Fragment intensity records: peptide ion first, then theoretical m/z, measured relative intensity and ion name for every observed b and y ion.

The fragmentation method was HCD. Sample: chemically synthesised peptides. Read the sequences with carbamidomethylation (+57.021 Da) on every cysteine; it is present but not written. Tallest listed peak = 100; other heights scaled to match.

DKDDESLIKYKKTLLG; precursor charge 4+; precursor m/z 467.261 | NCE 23
189.123|6 y2,237.595|2 b4++,
244.129|4 b2,302.116|17 b5++,
330.226|1 y6++,345.632|9 b6++,
355.234|2 y9+++,359.156|4 b3,
392.929|13 y10+++,402.175|1 b7++,
411.758|1 y7++,421.939|42 y11+++,
464.954|8 y12+++,474.183|34 b4,
475.805|15 y8++,488.596|1 b12+++,
503.296|3 y13+++,531.350|3 y5,
532.347|100 y9++,541.638|15 y14+++,
559.973|15 b14+++,584.336|3 y15+++,
588.889|67 y10++,597.668|25 b15+++,
603.226|31 b5,632.405|76 y11++,
690.258|19 b6,696.927|2 y12++,
803.342|2 b7,822.508|3 y7,
950.603|1 y8

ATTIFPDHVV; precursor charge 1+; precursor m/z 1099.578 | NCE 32
173.092|5 b2,274.140|25 b3,
354.214|61 y3,387.224|25 b4,
534.292|8 b5,566.293|100 y5,
713.362|43 y6,826.446|4 y7,
883.431|34 b8,927.493|4 y8,
982.499|17 b9

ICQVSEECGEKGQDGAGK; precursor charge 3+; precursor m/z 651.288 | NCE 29
147.113|3 y1,204.134|6 y2,
274.122|48 b2,332.193|12 y4,
402.181|16 b3,447.220|4 y5,
501.249|5 b4,553.748|9 y11++,
618.270|9 y12++,632.300|9 y7,
682.791|9 y13++,726.307|71 y14++,
760.395|5 y8,775.841|64 y15++,
839.870|100 y16++,919.886|42 y17++,
946.459|4 y10,1106.490|3 y11,
1235.532|3 y12

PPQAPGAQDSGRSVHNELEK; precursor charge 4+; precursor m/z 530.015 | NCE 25
147.113|15 y1,276.155|2 y2,
316.666|1 y5++,323.171|3 b3,
385.196|8 y6++,389.239|4 y3,
394.208|24 b4,419.218|27 y11+++,
457.560|6 y12+++,495.911|18 b15+++,
500.246|26 y13+++,518.282|2 y4,
523.925|12 y14+++,533.926|10 b16+++,
548.283|50 b6,575.283|22 y16+++,
576.940|12 b17+++,584.807|11 y10++,
598.962|9 y17+++,614.634|10 b18+++,
619.320|42 b7,625.300|4 b13++,
628.323|37 y11++,632.325|18 y5,
641.649|2 y18+++,657.649|36 b19+++,
674.000|27 y19+++,674.834|17 b14++,
685.837|100 y12++,743.363|4 b15++,
747.378|3 b8,749.866|29 y13++,
769.384|3 y6,785.384|3 y14++,
813.895|6 y15++,862.405|11 b9,
862.422|11 y16++,897.940|4 y17++

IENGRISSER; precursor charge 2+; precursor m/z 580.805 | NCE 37
175.119|94 y1,243.134|37 b2,
304.162|2 y2,357.177|2 b3,
391.194|7 y3,402.720|10 y7++,
459.741|100 y8++,478.226|31 y4,
524.263|13 y9++,570.299|15 b5,
591.310|40 y5,683.383|2 b6,
770.416|5 b7,857.448|7 b8,
986.490|34 b9